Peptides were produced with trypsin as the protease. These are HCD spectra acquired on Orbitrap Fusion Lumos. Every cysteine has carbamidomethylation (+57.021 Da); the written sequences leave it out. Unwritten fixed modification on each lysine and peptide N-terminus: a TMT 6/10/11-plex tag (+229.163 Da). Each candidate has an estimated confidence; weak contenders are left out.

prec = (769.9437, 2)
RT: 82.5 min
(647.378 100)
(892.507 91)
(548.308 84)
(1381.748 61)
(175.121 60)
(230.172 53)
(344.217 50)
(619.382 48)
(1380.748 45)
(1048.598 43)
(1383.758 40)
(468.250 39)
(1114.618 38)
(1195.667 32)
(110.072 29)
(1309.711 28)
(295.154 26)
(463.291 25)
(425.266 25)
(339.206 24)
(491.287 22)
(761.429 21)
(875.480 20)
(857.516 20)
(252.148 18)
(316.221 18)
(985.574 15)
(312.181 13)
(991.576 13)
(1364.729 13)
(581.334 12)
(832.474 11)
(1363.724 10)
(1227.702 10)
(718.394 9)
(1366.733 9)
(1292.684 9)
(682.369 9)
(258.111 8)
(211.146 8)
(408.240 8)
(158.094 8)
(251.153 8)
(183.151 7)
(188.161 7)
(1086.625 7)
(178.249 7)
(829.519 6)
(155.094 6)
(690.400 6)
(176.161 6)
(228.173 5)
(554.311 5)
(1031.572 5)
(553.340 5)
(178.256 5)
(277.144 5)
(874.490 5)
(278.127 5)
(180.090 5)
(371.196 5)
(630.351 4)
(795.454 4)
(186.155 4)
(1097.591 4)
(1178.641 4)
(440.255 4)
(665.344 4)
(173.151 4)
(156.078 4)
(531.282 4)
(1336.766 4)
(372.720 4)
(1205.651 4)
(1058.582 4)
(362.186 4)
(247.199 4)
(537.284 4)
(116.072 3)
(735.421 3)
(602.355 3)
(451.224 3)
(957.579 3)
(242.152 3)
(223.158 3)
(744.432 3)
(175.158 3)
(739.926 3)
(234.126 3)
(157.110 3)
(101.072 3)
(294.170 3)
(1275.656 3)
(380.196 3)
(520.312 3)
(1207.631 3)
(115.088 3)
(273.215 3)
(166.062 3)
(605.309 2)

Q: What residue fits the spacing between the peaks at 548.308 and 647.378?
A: The gap amounts to 99.070; the matching residue is valine (V) at residue mass 99.068.

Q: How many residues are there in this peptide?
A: Number of residues: 11.

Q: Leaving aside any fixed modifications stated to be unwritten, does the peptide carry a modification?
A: Modifications to report: none.

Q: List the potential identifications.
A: NFGVPLQEIHR
Reliability: firm, 99%

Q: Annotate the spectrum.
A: y1 175.12, y2 312.18, y3 425.27, y4 554.31, y5 682.37, y6 795.45, y7 892.51, y8 991.58, y9 1048.60, y10 1195.67, b1 344.22, b2 491.29, b3 548.31, b4 647.38, b5 744.43, b6 857.52, b7 985.57, b8 1114.62, b9 1227.70, y1-H2O 157.11, y1-NH3 158.09, y2-H2O 294.17, y2-NH3 295.15, y3-NH3 408.24, y4-NH3 537.28, y5-NH3 665.34, y7-H2O 874.49, y7-NH3 875.48, y9-NH3 1031.57, y10-NH3 1178.64, b3-NH3 531.28, b4-NH3 630.35, b8-NH3 1097.59, a1 316.22, a2 463.29, a3 520.31, a4 619.38, a6 829.52, a7 957.58, a8 1086.63, precursor-NH3++ 761.43, internal PL-CO 183.15, internal PL 211.15, internal IH-CO 223.16, internal LQ 242.15, internal IH 251.15, internal QE 258.11, internal PLQ 339.21, internal EIH-H2O 362.19, internal LQE 371.20, internal EIH 380.20, internal PLQE 468.25, internal PLQEI 581.33, internal PLQEIH 718.39, immonium Q 101.07, immonium H 110.07, cleaved tag 230.17